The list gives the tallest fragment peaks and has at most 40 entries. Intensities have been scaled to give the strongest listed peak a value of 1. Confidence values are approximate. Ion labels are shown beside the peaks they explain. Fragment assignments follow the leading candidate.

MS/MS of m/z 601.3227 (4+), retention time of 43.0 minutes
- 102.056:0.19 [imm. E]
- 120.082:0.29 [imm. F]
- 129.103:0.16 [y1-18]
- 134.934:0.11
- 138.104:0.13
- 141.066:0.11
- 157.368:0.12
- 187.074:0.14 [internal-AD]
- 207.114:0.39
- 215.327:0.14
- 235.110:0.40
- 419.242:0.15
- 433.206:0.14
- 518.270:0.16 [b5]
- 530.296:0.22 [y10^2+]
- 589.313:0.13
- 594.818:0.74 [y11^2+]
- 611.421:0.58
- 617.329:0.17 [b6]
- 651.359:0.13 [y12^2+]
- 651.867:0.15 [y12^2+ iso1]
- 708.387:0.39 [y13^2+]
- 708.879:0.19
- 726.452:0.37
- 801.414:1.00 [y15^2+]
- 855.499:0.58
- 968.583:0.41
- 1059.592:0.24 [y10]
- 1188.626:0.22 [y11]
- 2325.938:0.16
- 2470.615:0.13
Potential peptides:
#1 FADIAVALGENIEGLSVREAAEK	very likely
Elemental formula: C105H172N28O36
Precursor error: +5.3 ppm
Share of listed intensity explained: 50%
Bonds covered: 7 of 22
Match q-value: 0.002

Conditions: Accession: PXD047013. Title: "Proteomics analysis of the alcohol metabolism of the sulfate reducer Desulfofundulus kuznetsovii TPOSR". Source organism: Desulfofundulus sp. TPOSR. Digestion enzyme: trypsin. The measurements used Orbitrap Exploris 480 as the mass spectrometer and HCD for fragmentation.